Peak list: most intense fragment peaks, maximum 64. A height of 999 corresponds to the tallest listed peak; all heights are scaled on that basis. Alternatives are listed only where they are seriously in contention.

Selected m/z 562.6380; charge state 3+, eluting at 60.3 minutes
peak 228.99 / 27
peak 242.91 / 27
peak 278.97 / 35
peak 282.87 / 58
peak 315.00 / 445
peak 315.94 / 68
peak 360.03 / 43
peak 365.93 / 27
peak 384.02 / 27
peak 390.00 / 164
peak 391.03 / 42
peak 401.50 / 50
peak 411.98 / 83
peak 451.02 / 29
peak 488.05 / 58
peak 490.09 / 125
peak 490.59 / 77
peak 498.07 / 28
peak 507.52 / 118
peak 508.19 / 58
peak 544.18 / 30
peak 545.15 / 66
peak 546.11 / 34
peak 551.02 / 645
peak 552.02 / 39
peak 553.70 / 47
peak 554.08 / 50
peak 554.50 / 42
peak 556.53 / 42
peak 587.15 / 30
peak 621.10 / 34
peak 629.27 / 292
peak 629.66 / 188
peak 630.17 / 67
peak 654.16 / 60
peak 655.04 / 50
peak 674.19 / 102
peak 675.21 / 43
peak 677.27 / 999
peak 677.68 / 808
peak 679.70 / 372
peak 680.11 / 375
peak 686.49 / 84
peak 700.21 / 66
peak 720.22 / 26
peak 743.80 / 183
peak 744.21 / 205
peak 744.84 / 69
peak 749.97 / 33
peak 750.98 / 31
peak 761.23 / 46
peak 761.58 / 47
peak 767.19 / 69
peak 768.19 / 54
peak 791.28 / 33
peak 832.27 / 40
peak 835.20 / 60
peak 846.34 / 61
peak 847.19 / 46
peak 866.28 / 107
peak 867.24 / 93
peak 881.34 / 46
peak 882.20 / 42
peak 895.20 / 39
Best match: QAGATGWIVKPFDPAK
Estimated probability: 99%
Also possible: none found
Elemental formula: C79H120N20O21
Calculated mass: 1684.8937 Da
Mass error: -0.9 ppm
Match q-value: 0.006
Measured neutral mass: 1684.892 Da
Assigned peaks:
315.00 → y3
629.66 → y11^2
674.19 → y6
675.21 → y6 isotope
677.27 → b13-H2O^2
680.11 → y12^2
686.49 → b13^2
744.21 → y14^2

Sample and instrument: The biological material was derived from Rhizobium cf. leguminosarum. Recorded for this sample: material: whole cell lysate; treatment: sulfoquinovose. Digestion was done with trypsin. The instrument was LTQ Orbitrap Elite, and the fragmentation method was CID. Expect fragment mass errors of up to 0.5 m/z.